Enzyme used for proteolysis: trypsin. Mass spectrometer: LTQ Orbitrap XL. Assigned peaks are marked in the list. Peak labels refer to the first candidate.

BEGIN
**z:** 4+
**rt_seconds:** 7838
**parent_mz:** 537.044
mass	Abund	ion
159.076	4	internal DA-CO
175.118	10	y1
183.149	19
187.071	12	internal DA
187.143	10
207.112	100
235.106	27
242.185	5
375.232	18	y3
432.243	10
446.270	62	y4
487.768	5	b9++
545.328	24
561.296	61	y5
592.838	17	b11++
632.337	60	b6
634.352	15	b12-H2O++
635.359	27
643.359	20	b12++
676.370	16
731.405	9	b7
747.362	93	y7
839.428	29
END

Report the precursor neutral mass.
Evaluating 4 × (m/z − 1.00728) gives 2144.147 Da.

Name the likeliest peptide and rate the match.
KFEAGVVKDPITIDADATVR (0.99)
Likely co-fragmented peptide: AYYMLKVEG, charge 2, m/z 537.27; its peaks: b2 235.106, y4 432.243, y5 545.328, y6 676.370, y7 839.428